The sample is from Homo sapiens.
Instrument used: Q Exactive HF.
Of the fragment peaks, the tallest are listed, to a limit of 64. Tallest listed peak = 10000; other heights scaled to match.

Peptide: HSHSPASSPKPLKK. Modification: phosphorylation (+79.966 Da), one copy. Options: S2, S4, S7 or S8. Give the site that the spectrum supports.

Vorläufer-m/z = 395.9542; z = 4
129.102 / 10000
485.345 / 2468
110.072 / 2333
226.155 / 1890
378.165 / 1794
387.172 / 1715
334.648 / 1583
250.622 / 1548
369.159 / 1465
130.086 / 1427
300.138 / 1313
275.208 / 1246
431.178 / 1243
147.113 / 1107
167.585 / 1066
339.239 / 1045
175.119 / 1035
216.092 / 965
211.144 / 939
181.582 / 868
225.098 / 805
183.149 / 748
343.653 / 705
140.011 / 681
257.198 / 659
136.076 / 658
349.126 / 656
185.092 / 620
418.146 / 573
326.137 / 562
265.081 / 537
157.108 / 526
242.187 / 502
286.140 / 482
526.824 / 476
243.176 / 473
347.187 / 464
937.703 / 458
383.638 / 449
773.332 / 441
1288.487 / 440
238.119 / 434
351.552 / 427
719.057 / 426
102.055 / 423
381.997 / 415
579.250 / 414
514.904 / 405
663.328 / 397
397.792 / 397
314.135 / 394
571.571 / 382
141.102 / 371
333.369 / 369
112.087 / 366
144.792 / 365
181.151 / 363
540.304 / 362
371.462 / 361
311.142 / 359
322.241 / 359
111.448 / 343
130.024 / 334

The answer is S4, corresponding to HSHS[Phospho]PASSPKPLKK. The ions b3^2 at 181.582 and b2 at 225.098 fit S4 and not S2. It is S4, and not S7, that fits b4^2 at 265.081, b6^2 at 349.126 and y10^2 at 526.824. Looking at b4^2 at 265.081, b6^2 at 349.126 and y10^2 at 526.824, the match is with S4, not with S8.

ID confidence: confident, 98%
Annotation: y1-H2O (129.102) | y4 (485.345) | immonium H (110.072) | b8-H3PO4^2 (387.172) | y1-NH3 (130.086) | b6-H3PO4^2 (300.138) | y2 (275.208) | b4-H3PO4 (431.178) | y1 (147.113) | internal-KPL (339.239) | b4-H3PO4^2 (216.092) | b3^2 (181.582) | b2 (225.098) | b7-H3PO4^2 (343.653) | y2-H2O (257.198) | b6^2 (349.126) | b4^2 (265.081) | y10^2 (526.824) | y4^2 (243.176) | b7-H2O^2 (383.638) | b8-H3PO4 (773.332) | y10^3 (351.552) | p-H3PO4^4 (371.462)